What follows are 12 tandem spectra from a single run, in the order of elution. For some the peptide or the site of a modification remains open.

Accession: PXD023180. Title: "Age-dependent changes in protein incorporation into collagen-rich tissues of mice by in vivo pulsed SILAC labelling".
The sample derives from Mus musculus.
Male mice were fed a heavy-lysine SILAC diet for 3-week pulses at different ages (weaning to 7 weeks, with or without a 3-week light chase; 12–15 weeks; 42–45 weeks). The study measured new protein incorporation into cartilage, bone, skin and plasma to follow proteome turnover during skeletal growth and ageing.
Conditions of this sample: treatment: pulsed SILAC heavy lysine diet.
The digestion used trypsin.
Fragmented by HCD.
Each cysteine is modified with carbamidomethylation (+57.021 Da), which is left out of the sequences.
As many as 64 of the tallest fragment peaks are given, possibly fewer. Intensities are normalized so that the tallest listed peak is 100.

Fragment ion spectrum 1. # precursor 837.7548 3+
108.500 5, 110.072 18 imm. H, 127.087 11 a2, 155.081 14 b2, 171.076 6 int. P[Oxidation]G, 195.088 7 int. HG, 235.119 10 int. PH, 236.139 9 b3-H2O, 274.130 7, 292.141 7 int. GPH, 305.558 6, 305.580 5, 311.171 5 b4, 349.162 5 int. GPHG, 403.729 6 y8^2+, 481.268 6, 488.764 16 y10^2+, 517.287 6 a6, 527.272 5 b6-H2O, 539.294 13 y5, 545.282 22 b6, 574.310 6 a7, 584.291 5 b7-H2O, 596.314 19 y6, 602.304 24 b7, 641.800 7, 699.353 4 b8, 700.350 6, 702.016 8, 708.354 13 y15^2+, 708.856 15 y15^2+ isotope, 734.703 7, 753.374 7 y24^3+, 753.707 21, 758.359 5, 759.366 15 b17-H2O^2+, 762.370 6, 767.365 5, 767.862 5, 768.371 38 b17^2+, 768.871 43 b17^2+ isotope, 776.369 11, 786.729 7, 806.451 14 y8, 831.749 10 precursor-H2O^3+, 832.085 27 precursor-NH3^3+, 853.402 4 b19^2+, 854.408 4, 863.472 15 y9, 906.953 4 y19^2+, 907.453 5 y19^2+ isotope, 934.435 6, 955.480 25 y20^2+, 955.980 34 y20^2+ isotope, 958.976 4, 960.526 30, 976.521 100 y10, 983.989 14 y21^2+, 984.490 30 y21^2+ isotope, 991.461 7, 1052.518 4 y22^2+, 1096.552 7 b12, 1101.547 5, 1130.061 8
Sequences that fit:
1. GPVGPHGPPGKDGTSGHP[Oxidation]GPIGPP[Oxidation]GPR [outside chance]
Measured neutral mass: 2510.243 Da

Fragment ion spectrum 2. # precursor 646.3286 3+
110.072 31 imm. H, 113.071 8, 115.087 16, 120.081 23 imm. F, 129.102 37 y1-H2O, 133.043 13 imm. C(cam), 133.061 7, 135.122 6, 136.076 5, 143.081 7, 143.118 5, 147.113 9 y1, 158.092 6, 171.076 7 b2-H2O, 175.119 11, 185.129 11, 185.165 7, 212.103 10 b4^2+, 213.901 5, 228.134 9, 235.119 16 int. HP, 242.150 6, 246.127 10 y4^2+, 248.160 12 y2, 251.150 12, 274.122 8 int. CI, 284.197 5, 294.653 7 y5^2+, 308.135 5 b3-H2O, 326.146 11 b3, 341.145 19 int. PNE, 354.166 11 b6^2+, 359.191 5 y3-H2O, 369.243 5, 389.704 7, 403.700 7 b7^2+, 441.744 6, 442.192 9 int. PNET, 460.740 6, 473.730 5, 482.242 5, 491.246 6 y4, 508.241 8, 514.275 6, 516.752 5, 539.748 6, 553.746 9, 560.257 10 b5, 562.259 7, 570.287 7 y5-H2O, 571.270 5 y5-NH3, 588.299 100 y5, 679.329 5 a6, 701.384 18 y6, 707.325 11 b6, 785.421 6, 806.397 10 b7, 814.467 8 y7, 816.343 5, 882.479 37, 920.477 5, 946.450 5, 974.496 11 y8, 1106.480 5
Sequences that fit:
1. STHPHFVRCIIPNETK selected as M+1 [uncertain]
2. STHPHFVRCLIPNETK selected as M+1 [uncertain]
Measured neutral mass: 1935.964 Da (M+1 peak)

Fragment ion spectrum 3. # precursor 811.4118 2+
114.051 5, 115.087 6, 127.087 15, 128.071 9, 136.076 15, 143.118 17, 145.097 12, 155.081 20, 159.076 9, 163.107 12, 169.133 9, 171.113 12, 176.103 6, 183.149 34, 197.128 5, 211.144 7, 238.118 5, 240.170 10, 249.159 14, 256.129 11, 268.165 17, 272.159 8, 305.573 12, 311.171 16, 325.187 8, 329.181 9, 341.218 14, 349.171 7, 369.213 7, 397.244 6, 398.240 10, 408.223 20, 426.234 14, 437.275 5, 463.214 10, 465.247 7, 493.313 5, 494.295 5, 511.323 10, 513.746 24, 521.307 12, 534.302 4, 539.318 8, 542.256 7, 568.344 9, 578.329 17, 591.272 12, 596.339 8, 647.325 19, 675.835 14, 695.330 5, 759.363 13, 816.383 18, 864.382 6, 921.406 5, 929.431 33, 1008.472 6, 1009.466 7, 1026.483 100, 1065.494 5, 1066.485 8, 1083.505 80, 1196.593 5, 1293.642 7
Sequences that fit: none found
Measured neutral mass: 1620.809 Da

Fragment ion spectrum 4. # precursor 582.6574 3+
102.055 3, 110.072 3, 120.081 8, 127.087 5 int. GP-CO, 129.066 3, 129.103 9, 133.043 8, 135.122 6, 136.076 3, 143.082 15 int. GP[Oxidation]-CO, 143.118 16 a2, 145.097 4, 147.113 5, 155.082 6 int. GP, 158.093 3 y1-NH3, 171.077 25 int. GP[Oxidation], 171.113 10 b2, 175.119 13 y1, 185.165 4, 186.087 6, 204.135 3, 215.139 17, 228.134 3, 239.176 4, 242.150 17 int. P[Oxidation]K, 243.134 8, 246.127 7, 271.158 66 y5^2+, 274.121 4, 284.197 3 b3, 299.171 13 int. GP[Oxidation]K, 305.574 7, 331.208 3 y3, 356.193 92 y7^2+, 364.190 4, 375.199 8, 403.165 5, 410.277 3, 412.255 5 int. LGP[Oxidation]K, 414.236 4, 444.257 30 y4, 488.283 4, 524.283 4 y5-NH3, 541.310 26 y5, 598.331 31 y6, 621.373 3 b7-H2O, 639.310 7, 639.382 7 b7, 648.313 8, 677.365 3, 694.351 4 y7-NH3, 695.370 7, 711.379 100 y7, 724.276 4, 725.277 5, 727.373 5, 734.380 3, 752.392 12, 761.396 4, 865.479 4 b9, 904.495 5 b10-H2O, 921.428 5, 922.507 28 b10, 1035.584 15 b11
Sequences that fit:
1. GLLGP[Oxidation]KGP[Oxidation]P[Oxidation]GIP[Oxidation]GPP[Oxidation]GVR [favoured]
Measured neutral mass: 1744.950 Da

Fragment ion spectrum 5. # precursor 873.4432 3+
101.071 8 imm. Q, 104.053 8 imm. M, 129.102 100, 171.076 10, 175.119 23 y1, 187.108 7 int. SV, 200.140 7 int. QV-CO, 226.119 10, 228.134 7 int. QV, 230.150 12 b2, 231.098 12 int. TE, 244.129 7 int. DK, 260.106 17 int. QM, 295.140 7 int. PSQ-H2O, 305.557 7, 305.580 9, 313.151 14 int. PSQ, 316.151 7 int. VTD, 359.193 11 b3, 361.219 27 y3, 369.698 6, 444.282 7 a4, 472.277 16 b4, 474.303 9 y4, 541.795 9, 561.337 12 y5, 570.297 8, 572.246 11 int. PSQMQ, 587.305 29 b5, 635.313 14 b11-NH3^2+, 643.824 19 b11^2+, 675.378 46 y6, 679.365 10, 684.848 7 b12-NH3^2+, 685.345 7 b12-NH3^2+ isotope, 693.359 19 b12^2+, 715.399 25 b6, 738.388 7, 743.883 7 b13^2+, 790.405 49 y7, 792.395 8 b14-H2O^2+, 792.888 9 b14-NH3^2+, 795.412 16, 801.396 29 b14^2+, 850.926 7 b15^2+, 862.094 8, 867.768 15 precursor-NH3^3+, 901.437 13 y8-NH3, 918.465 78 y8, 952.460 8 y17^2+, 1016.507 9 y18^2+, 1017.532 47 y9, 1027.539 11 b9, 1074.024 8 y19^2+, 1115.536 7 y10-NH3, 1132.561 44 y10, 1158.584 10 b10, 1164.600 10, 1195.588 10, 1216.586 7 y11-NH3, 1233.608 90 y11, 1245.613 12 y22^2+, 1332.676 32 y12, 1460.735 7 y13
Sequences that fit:
1. KTEIDKPSQMQVTDVQDNSISVR [secure]
Modifications: none
Error: +2.3 ppm
Measured neutral mass: 2617.308 Da
Specificity: one end was not made by the enzyme

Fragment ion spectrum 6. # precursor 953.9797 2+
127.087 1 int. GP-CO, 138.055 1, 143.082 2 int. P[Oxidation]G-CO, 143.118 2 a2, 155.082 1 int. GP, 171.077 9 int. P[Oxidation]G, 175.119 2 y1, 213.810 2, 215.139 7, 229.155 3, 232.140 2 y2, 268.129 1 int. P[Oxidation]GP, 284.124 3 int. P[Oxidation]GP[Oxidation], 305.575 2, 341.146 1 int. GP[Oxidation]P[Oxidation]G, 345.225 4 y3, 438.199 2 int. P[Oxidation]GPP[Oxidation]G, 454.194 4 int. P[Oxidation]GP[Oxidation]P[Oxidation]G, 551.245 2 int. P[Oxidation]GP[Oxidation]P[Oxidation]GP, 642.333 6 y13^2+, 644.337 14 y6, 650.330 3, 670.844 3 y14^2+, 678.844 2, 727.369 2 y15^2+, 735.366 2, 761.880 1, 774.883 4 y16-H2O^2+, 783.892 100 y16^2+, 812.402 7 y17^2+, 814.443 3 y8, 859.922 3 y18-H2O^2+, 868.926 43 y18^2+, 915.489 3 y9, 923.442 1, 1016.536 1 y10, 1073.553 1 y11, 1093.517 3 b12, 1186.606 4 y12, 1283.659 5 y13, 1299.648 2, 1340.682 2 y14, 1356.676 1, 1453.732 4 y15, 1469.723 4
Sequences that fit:
1. GIP[Oxidation]GP[Oxidation]P[Oxidation]GPP[Oxidation]GTTGLP[Oxidation]GELGR [favoured]
Measured neutral mass: 1905.945 Da

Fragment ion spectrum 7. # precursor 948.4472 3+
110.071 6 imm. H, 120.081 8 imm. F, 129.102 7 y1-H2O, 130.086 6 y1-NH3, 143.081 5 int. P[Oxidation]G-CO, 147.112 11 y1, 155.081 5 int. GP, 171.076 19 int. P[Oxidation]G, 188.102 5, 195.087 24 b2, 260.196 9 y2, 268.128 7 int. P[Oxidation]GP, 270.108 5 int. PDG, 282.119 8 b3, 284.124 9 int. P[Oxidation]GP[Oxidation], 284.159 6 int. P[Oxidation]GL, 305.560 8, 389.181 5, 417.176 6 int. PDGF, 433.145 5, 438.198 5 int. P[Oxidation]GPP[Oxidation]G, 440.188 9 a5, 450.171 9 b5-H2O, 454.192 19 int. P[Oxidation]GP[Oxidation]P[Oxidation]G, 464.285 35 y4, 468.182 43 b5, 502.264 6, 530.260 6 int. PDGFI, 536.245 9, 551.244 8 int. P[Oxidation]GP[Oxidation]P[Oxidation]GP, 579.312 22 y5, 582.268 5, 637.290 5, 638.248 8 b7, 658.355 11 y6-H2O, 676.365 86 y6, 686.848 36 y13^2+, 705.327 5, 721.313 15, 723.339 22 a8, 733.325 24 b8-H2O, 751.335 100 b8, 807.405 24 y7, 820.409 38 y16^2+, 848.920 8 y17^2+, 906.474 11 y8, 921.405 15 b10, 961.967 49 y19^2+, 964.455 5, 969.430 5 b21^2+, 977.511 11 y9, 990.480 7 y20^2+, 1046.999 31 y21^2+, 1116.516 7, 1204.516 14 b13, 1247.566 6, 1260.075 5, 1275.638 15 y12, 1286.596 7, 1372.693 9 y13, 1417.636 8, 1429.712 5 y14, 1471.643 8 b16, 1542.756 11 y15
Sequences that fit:
1. GHSGEP[Oxidation]GLP[Oxidation]GP[Oxidation]P[Oxidation]GPP[Oxidation]GPP[Oxidation]GQAVMPDGFIK [favoured]
Measured neutral mass: 2842.320 Da

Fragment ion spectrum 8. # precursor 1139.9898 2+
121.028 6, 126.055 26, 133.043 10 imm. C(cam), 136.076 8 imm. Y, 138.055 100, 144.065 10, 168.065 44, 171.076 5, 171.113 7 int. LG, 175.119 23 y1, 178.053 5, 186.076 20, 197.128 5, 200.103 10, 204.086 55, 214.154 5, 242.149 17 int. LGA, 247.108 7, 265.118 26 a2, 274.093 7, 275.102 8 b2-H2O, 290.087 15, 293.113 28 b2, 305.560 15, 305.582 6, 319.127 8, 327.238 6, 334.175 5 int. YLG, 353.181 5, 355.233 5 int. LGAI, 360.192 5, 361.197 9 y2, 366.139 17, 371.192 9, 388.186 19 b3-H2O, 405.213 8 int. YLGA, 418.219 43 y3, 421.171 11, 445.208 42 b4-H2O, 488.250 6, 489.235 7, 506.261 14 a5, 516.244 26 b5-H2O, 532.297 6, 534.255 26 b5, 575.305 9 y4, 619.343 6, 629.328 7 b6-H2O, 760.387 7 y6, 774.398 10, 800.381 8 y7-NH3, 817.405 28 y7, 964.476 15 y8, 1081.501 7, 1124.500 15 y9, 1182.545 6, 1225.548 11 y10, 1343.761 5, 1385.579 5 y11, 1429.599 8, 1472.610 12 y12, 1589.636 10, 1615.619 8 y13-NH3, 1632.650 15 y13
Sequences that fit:
1. EYLGAICSCTCFGGQR[Deamidated]GWR [probable]
Modifications: citrullination on R16
Error: -3.0 ppm
Measured neutral mass: 2277.965 Da

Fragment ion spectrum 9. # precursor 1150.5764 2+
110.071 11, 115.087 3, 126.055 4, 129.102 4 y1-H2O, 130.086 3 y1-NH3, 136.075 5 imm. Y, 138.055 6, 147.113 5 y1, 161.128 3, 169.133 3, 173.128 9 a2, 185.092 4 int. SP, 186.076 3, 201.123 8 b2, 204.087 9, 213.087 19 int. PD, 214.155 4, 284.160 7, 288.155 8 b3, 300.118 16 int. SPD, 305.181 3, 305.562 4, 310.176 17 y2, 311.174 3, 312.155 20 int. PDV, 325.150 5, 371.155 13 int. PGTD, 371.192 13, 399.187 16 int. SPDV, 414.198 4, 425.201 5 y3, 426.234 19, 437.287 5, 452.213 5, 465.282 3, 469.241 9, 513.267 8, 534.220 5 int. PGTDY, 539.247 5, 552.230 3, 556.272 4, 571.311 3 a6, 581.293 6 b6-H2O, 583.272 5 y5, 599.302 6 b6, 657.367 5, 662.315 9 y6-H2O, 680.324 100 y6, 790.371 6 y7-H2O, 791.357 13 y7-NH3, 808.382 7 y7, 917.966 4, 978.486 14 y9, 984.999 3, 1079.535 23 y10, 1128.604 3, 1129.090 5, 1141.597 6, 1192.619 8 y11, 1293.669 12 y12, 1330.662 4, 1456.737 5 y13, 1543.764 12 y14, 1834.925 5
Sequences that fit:
1. SISPDVRSYTITGLQPGTDYK selected as M+2 [probable]
Modifications: none
Measured neutral mass: 2299.138 Da (M+2 peak)

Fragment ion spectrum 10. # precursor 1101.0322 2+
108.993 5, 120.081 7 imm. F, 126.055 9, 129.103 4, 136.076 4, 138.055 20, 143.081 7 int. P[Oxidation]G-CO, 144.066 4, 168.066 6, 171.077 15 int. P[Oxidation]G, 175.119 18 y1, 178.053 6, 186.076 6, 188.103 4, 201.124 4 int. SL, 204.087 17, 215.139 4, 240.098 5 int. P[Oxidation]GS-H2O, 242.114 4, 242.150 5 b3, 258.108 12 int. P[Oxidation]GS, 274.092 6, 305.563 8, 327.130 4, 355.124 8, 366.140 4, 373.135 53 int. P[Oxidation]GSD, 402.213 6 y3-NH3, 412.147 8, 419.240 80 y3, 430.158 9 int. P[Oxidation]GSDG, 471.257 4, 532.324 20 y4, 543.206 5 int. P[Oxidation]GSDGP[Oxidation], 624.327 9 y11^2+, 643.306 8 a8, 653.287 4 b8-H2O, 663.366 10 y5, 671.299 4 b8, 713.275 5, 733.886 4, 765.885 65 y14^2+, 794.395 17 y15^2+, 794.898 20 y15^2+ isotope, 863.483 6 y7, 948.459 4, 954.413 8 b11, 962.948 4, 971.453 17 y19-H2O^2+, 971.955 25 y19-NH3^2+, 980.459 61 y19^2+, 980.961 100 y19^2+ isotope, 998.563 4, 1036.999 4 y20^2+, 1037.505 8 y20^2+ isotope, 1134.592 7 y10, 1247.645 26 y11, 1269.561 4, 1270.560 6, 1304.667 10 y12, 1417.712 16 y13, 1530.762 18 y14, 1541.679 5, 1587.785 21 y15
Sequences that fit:
1. AGLP[Oxidation]GSDGP[Oxidation]P[Oxidation]GP[Oxidation]P[Oxidation]GTSLMLPFR [favoured]
Measured neutral mass: 2200.050 Da

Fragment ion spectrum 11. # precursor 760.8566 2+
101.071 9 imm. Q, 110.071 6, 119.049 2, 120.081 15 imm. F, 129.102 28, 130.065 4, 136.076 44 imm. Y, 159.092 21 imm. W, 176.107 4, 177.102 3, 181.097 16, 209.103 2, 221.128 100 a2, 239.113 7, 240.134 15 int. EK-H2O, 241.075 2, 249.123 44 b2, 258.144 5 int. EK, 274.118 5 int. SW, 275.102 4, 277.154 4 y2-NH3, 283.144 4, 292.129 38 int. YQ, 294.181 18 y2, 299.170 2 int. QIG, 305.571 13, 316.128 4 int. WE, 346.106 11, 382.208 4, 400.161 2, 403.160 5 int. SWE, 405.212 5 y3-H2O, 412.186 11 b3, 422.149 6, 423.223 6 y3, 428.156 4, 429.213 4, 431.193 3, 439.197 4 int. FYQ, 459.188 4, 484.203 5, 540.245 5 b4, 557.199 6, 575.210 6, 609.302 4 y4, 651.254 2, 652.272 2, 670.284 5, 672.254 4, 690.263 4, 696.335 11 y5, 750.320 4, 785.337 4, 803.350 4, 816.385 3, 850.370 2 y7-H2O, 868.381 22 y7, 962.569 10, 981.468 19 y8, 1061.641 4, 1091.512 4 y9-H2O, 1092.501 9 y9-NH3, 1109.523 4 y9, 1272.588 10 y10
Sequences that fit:
1. TFYQIGDSWEKF [secure]
Modifications: none
Error: +0.2 ppm
Measured neutral mass: 1519.699 Da
Specificity: one end was not made by the enzyme

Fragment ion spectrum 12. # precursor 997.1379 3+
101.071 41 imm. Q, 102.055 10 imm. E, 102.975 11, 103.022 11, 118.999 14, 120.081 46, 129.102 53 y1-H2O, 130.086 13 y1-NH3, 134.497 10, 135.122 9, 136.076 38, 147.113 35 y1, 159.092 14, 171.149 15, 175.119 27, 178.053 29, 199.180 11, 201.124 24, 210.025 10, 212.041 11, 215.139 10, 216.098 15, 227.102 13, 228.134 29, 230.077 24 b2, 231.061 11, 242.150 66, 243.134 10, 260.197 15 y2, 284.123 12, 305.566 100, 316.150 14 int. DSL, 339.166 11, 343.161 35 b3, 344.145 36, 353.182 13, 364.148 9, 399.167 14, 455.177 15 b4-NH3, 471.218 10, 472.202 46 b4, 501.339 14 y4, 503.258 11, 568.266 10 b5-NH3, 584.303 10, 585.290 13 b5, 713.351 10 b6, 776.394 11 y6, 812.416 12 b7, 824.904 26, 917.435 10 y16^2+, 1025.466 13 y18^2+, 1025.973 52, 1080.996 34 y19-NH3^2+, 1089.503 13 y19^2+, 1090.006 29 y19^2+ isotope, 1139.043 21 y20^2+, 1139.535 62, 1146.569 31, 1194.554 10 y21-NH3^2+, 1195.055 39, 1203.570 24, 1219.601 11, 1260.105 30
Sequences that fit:
1. NDLQ[Deamidated]LQVQSEADSLADAEERCDQLIK [outside chance]
2. N[Deamidated]DLQLQVQSEADSLADAEERCDQLIK [outside chance]
3. NDLQLQ[Deamidated]VQSEADSLADAEERCDQLIK [outside chance]
Measured neutral mass: 2988.392 Da